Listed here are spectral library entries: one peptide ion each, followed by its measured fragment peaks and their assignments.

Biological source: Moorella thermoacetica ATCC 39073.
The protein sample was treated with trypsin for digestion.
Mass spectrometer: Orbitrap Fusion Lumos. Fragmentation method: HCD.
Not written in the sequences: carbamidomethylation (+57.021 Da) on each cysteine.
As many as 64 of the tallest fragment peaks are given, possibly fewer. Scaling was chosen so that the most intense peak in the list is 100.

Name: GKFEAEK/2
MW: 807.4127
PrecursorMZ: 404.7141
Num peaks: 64
120.0815 4 Imm-F
129.1025 77 y1-H2O
130.0870 14 y1-NH3
141.1022 4
147.1131 29 y1
158.0930 18
167.0818 4
169.0974 4 b2-NH3
175.1018 6
175.1190 100
178.2358 6
178.2549 13
181.0605 5
186.1236 10 b2
187.0722 6
195.0768 7
201.0872 4
201.1243 4
203.1179 29
204.1351 6
209.0555 6
218.1494 24
226.0824 7
231.1143 14
240.1334 3
258.1461 4 y2-H2O
259.0779 3
261.1541 15
262.1592 17
276.1652 15
277.1186 8
288.2043 4
289.2064 7
306.1600 12
322.1881 12
323.1295 4
327.9285 6
329.1814 4 y3-H2O
333.1965 12 b3
338.1842 12
345.1438 4
347.1948 13 y3
348.1596 15
355.1539 4
362.2154 8
368.2185 5
369.1982 8
377.2219 12
386.2169 7
387.2045 15
388.1987 11
418.1932 4
421.9913 17
435.2039 7
446.7400 3
472.2171 11
476.2383 7 y4
533.2670 6 b5
546.2436 5
547.2355 6
563.2696 6
564.2632 7
623.3053 38 y5
672.2525 9
Probability correct: 0.95

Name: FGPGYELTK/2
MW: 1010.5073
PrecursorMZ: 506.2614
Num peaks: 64
110.0716 4
120.0811 100 Imm-F
127.0870 5 int GP-CO
129.1026 6 y1-H2O
130.0866 4 y1-NH3
136.0759 14 Imm-Y
147.1131 8 y1
155.0816 6 int GP
175.1192 11
177.1025 9 a2
185.1649 4
191.1180 25
199.1807 24
205.0974 8 b2
207.1125 4
209.1037 4
216.0986 5
219.1131 6
227.1754 9
248.1602 6 y2
269.1246 5
269.1617 4
287.1356 4
297.1556 3
300.1557 6
304.1617 10
342.2040 7
346.1842 4
361.2440 5 y3
368.1921 4
404.2165 67 y7^2
413.2421 4
417.2216 9
432.7259 5 y8^2
447.1886 6 int PGYE
456.7206 9
488.2576 24
490.2900 5 y4
499.2692 4
542.3504 4
543.3527 4
601.3432 14
619.2820 7
649.3167 7
649.8208 11
653.3522 8 y5
672.3801 13
677.3938 4
678.3956 6
684.8386 5
685.3386 8
710.3726 34 y6
718.3527 4
775.3743 29
777.4106 5
784.4437 4
785.4429 9
787.4067 48
807.4261 19 y7
848.5013 8
864.4468 22 y8
900.4903 7
912.4331 18
983.4707 14
Probability correct: 0.99

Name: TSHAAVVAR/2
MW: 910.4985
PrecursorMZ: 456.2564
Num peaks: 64
110.0716 27 Imm-H
126.1281 4
129.1025 16
130.0866 9
143.1187 4
147.1130 24
158.0927 4 y1-NH3
161.0920 6 a2
169.1338 14
171.1127 5
175.1191 24 y1
178.2420 5
181.1090 7
183.1494 22
187.1443 8
197.1283 14
209.1038 19
211.1443 100
215.1393 4
225.0984 10
229.1304 6 y2-NH3
242.1500 5 int AAV
246.0991 4
246.1561 3 y2
246.1813 12
253.0923 3
264.1087 3
278.1240 3 int SHA-H2O
282.2174 18
290.1255 6
296.1361 4 int SHA
303.2024 7
308.1350 12 b3-H2O
310.2127 96
312.2284 12
324.1303 4
325.2224 4
326.1464 16 b3
328.2272 14
343.2346 71
345.2249 6 y3
362.2173 48 y7^2
397.1830 6 b4
399.7106 5
400.2281 3
405.7340 11 y8^2
438.2350 4
438.3062 20
444.2949 12 y4
447.2435 3
468.2200 3 b5
471.2677 3
515.3304 61 y5
532.2546 5
533.2585 5
586.3676 99 y6
613.3275 4
634.3036 6
644.3378 6
715.3755 6
723.4268 14 y7
741.3861 3
780.3943 3
798.4130 18
Probability correct: 0.99

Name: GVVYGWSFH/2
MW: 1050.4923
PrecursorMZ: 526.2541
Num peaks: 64
110.0716 6 Imm-H
120.0811 7 Imm-F
129.1026 70 a2
136.0760 39 Imm-Y
156.0771 65 y1
157.0974 35 b2
159.0919 10 Imm-W
166.0867 6
169.1340 7
175.1190 7
178.2474 5
183.1495 4
197.1292 4
199.1808 5
211.1443 17
221.0919 4 int YG
227.1757 3
228.1351 4
235.1443 35 int VY-CO
244.1087 5 int GW
256.1658 34 b3
263.1394 9 int VY
285.1353 6 y2-H2O
303.1455 37 y2
313.1297 5 int GWS-H2O
320.1616 4 int VYG
327.2039 3
331.1409 7 int GWS
359.1360 3
372.1653 4 y3-H2O
375.2351 3
390.1777 35 y3
393.1650 5
398.6748 4 y6^2
399.7114 3
407.1719 4 int YGW
437.1830 3
446.2729 8
457.6877 4
460.1963 4
476.1888 4
494.2052 8 int YGWS
494.7166 4
509.2170 4
519.5889 5
559.3572 3
560.3605 3
576.2569 20 y4
595.2666 3
596.2529 3
613.2769 5
615.2681 5 y5-H2O
623.2618 5
633.2788 100 y5
641.2691 5
658.3925 4
669.3366 3
713.4325 3
750.3364 3
778.3302 7 y6-H2O
796.3422 98 y6
826.5151 6
854.5103 8
895.4108 33 y7
Probability correct: 0.99